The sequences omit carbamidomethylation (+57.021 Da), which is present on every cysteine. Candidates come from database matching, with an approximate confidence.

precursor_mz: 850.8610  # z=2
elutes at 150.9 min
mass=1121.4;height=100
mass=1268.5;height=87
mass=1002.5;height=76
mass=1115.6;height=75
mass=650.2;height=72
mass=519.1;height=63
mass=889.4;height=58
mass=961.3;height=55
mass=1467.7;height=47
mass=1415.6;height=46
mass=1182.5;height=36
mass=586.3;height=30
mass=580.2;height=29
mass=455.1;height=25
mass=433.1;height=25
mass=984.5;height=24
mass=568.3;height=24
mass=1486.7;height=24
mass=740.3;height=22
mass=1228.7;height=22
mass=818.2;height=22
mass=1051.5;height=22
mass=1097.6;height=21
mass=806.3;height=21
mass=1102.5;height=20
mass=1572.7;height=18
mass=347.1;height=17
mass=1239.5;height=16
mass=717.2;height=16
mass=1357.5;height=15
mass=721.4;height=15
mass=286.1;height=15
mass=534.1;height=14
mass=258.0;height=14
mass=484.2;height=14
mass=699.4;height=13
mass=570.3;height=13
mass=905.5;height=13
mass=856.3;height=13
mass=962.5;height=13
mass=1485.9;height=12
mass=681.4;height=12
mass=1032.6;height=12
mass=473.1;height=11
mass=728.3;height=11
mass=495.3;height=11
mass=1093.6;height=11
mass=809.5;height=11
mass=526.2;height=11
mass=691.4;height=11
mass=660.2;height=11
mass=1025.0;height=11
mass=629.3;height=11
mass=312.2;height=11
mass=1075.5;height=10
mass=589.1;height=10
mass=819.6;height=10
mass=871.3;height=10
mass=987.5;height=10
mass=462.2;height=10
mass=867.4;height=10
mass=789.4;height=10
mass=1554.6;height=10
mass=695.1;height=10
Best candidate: DAVFFCDPVMGDDGR (0.99)
Calculated mass: 1699.6970 Da; Mass error: +6.1 ppm; Share of listed intensity explained: 42%; Measured neutral mass: 1699.707 Da
Identified fragments: 1121.4 = y10, 1268.5 = y11, 650.2 = y6, 519.1 = y5, 961.3 = y9, 1415.6 = y12, 1182.5 = b10, 580.2 = b5, 433.1 = b4, 740.3 = b6, 1051.5 = b9, 347.1 = y3, 1239.5 = b11, 286.1 = b3, 258.0 = a3, 962.5 = y9 13C, 462.2 = y4

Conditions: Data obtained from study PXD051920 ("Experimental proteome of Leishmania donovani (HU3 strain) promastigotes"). The sample was taken from Leishmania donovani. The sample: strain: HU3; material: promastigote cells; time: mid-logarithmic growth phase; medium: RPMI with 10% fetal bovine serum and hemin. The protease used was trypsin. MS instrument: LTQ Orbitrap Velos. MS2 resolution: low (0.5 m/z tolerance).